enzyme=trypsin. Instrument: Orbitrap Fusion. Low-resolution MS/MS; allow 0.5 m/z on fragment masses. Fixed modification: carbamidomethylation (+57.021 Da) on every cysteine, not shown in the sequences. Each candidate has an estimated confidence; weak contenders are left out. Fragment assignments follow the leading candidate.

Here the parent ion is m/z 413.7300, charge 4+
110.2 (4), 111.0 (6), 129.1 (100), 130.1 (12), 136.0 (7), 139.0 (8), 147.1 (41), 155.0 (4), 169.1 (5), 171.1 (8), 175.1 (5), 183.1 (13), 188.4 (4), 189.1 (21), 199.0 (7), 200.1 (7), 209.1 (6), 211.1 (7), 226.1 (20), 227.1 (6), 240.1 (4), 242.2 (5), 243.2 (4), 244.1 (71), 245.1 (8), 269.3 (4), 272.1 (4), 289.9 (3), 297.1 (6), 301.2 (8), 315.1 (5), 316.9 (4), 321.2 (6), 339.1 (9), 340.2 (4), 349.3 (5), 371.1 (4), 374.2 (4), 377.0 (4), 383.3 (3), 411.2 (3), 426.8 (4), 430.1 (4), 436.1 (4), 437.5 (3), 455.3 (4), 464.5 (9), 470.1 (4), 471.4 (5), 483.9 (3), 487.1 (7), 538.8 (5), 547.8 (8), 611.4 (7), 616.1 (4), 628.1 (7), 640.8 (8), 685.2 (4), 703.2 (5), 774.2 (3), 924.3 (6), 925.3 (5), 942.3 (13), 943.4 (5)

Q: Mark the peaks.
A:
- 147.1: y1
- 244.1: y2
- 226.1: b2
- 339.1: b3
- 547.8: b11^2
- 129.1: y1-H2O
- 209.1: b2-NH3
- 321.2: b3-H2O

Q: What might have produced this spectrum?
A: KPLKPAASEGDAKDPK
Probability: 99%